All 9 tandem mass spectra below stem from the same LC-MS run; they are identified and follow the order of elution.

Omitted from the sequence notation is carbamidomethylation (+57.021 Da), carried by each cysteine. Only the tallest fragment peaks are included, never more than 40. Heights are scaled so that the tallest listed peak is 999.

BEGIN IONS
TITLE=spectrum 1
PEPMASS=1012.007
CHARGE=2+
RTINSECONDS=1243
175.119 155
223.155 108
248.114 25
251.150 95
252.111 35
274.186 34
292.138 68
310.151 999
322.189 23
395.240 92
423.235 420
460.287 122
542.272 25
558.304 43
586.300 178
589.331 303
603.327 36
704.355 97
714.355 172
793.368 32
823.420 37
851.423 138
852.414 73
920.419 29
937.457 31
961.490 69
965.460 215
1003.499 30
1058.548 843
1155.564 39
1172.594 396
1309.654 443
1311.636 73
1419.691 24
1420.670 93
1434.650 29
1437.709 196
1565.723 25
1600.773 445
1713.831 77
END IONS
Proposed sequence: TAHIYQHNPGSIDESVVR
Reliability: 0.99
Chemical formula: C87H135N27O29
Calculated mass: 2021.9919 Da
Protein match: Uncharacterized protein (SMACR_09109, A0A8S8ZIB2)
Residues: 102-119
Residues whose order the peaks leave open: T1-H3, G10-I12, S15-V16
Marked peaks:
175.119,y1
223.155,internal HI-CO
251.150,internal HI
252.111,internal HN
274.186,y2
292.138,b3-H2O
310.151,b3
322.189,internal AHI
395.240,a4
423.235,b4
460.287,y4
542.272,internal HIYQ
558.304,a5
586.300,b5
589.331,y5
704.355,y6
714.355,b6
823.420,a7
851.423,b7
961.490,y9
965.460,b8
1003.499,precursor-NH3^2
1058.548,y10
1155.564,y11-NH3
1172.594,y11
1309.654,y12
1419.691,y13-H2O
1420.670,y13-NH3
1437.709,y13
1600.773,y14

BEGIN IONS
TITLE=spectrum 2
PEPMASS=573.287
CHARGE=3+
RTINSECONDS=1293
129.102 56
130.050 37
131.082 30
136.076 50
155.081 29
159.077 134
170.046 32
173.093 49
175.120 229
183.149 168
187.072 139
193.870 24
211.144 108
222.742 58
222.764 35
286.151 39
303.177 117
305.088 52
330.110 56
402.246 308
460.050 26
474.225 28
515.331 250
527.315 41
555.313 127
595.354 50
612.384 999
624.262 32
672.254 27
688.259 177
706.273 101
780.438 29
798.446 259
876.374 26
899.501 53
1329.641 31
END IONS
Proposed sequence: EAM(+15.99)KDDITGEPLVQR
Reliability: 0.99
Chemical formula: C71H120N20O27S
Calculated mass: 1716.8353 Da
Protein match: Adenylate kinase (ADK1, A0A8S9A1C4)
Residues: 187-201
Residues whose order the peaks leave open: E1-D6, G9-E10
Marked peaks:
131.082,internal TG-CO
159.077,internal TG
173.093,a2
175.120,y1
183.149,internal PL-CO
187.072,internal GE
211.144,internal PL
286.151,y2-NH3
303.177,y2
330.110,b3-H2O
402.246,y3
515.331,y4
595.354,y5-NH3
612.384,y5
688.259,b6-H2O
706.273,b6
780.438,y7-H2O
798.446,y7
899.501,y8

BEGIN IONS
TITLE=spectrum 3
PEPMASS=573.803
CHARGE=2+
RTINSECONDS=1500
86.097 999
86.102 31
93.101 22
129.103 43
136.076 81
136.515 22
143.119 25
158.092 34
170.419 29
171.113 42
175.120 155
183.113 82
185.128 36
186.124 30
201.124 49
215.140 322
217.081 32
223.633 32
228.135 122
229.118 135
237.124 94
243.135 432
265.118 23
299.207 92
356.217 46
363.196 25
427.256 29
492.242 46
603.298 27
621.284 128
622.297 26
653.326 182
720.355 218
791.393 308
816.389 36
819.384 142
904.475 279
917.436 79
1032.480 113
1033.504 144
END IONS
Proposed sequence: IEIAVEESTR
Reliability: 0.99
Chemical formula: C48H83N13O19
Calculated mass: 1145.5928 Da
Protein match: Fumarylacetoacetase-like C-terminal domain-containing protein (SMACR_02997, A0A8S8ZZJ4)
Residues: 225-234
Residues whose order the peaks leave open: S8-T9
Marked peaks:
86.097,immonium L/I
143.119,internal AV-CO
158.092,y1-NH3
171.113,internal AV
175.120,y1
185.128,internal IA
201.124,internal VE-CO
215.140,a2
217.081,internal ES
229.118,internal VE
243.135,b2
356.217,b3
363.196,y3
427.256,b4
492.242,y4
621.284,y5
720.355,y6
791.393,y7
904.475,y8
1033.504,y9

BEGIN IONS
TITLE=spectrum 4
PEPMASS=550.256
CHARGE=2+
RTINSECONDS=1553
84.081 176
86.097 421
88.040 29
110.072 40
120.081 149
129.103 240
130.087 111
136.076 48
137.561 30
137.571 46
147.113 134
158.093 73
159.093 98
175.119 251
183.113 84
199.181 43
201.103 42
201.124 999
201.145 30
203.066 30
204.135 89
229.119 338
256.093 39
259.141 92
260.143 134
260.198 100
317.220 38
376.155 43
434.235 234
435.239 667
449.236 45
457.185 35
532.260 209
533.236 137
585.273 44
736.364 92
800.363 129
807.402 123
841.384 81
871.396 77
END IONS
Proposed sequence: DLAGFM(+15.99)TSNK
Reliability: 0.90
Chemical formula: C46H74N12O17S
Calculated mass: 1098.5016 Da
Protein match: General stress protein FMN-binding split barrel domain-containing protein (SMACR_00802, A0A8S8ZZU6)
Residues: 89-98
Residues whose order the peaks leave open: D1-L2, G4-M6, T7-N9
Marked peaks:
84.081,immonium K-NH3
86.097,immonium L/I
88.040,a1
120.081,immonium F
129.103,y1-H2O
130.087,y1-NH3
147.113,y1
201.124,a2
229.119,b2
449.236,y4
736.364,y7-CH4SO
800.363,y7
807.402,y8-CH4SO
871.396,y8

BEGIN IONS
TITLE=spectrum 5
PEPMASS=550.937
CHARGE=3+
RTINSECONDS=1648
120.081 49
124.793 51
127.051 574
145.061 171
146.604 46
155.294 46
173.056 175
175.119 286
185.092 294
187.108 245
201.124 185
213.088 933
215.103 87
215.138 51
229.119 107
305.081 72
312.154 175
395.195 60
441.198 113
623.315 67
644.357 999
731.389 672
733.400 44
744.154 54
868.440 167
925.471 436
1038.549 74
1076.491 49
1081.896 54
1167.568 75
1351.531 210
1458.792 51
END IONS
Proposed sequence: GDPDVELGHSPCVIR
Reliability: 0.99
Chemical formula: C69H111N21O24S
Calculated mass: 1649.7832 Da
Protein match: NmrA-like domain-containing protein (SMACR_07352, A0A8S8ZP32)
Residues: 143-157
Residues whose order the peaks leave open: G1-D2, P3-E6, P11-I14
Marked peaks:
145.061,a2
173.056,b2
175.119,y1
185.092,internal SP
187.108,internal DV-CO
201.124,internal VE-CO
213.088,internal DP
215.103,internal DV
229.119,internal VE
312.154,internal PDV
441.198,internal PDVE
644.357,y5
731.389,y6
868.440,y7
925.471,y8
1038.549,y9

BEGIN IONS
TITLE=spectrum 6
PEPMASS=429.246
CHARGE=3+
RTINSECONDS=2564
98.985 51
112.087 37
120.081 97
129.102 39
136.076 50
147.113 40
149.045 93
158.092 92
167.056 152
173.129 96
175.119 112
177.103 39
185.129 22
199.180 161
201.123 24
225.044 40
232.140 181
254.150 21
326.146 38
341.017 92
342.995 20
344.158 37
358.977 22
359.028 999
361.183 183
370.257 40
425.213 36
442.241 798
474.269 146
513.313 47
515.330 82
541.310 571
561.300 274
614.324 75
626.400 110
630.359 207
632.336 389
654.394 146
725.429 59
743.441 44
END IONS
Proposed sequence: RLGDVIASLEGR
Reliability: 0.99
Chemical formula: C54H96N18O18
Calculated mass: 1284.7150 Da
Protein match: Adenylate kinase (ADK1, A0A8S9A1C4)
Residues: 10-21
Residues whose order the peaks leave open: R1-D4
Marked peaks:
112.087,immonium R-NH3
158.092,y1-NH3
173.129,internal SL-CO
175.119,y1
185.129,internal IA
201.123,internal SL
232.140,y2
344.158,y3-NH3
361.183,y3
425.213,b4-NH3
442.241,b4
474.269,y4
513.313,a5
541.310,b5
561.300,y5
614.324,y6-H2O
626.400,a6
632.336,y6
654.394,b6
725.429,b7

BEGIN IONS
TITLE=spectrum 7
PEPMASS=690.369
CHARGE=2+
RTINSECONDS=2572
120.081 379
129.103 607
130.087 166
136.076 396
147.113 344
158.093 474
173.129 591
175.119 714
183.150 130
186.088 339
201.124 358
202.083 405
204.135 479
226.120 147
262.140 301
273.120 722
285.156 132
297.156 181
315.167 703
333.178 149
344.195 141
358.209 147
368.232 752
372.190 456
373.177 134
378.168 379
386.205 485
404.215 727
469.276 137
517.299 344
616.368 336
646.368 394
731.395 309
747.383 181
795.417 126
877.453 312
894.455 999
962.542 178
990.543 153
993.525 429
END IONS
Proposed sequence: RLPEFFSLQDK
Reliability: 0.90
Chemical formula: C64H98N16O18
Calculated mass: 1378.7245 Da
Protein match: Uncharacterized protein (SMACR_04992, A0A8S8ZZE8)
Residues: 76-86
Residues whose order the peaks leave open: R1-S7
Marked peaks:
120.081,immonium F
129.103,y1-H2O
130.087,y1-NH3
147.113,y1
262.140,y2
372.190,y3-H2O
373.177,y3-NH3
877.453,b7
962.542,a8
990.543,b8
Likely interfering peptide: ISNAVYDVIAEGK (2+), giving b2 201.124, y2 204.135, b3 315.167, y3 333.178, b4 386.205, y4 404.215, y5 517.299, y6 616.368, y7 731.395, y8 894.455, y9 993.525

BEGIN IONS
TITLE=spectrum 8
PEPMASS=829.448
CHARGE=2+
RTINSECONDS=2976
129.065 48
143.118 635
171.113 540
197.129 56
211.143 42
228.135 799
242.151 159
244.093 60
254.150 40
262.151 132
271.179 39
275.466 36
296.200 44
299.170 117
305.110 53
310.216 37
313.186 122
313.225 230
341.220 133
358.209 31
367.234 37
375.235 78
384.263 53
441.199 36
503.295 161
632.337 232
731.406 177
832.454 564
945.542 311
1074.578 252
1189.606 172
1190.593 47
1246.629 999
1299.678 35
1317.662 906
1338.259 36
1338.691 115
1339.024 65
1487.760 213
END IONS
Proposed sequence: AVGLAGDELTVEQLSR
Reliability: 0.99
Chemical formula: C70H120N20O26
Calculated mass: 1656.8683 Da
Protein match: NmrA-like domain-containing protein (SMACR_07756, A0A8S8ZQV8)
Residues: 241-256
Residues whose order the peaks leave open: A1-V2, S15-R16
Marked peaks:
129.065,internal AG
143.118,a2
171.113,b2
228.135,b3
242.151,internal QL
244.093,internal AGD
262.151,y2
299.170,internal GLAG
313.225,a4
341.220,b4
358.209,y3-NH3
375.235,y3
503.295,y4
632.337,y5
731.406,y6
832.454,y7
945.542,y8
1074.578,y9
1189.606,y10
1246.629,y11
1317.662,y12
1487.760,y14

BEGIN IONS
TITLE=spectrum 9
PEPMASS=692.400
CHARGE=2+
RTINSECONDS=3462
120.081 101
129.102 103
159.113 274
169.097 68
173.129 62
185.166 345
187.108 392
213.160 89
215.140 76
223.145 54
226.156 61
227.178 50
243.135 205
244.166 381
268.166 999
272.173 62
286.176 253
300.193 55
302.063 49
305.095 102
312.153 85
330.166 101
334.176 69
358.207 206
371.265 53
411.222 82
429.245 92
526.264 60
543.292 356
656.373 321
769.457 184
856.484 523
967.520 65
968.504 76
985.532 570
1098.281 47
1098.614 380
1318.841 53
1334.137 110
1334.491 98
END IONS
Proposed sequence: VSVIESLLNANPK
Reliability: 0.99
Chemical formula: C61H106N16O20
Calculated mass: 1382.7769 Da
Protein match: Uncharacterized protein (SMACR_00483, A0A8S8ZWY2)
Residues: 17-29
Residues whose order the peaks leave open: V1-S2, P12-K13
Marked peaks:
129.102,y1-H2O
159.113,a2
169.097,b2-H2O
185.166,internal VI-CO
187.108,b2
213.160,internal VI
215.140,internal IE-CO
226.156,y2-H2O
227.178,internal LL
243.135,internal IE
244.166,y2
268.166,b3-H2O
286.176,b3
300.193,internal SVI
312.153,internal IES-H2O
330.166,internal IES
358.207,y3
429.245,y4
526.264,y5-NH3
543.292,y5
656.373,y6
769.457,y7
856.484,y8
967.520,y9-H2O
968.504,y9-NH3
985.532,y9
1098.614,y10

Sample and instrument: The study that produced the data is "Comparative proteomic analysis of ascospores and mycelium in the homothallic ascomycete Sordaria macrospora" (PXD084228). Biological source: Sordaria macrospora. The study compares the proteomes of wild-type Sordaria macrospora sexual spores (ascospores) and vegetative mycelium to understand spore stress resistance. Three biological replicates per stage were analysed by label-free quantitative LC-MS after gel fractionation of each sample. The digesting enzyme was trypsin. Instrument: Q Exactive HF; fragmentation: HCD.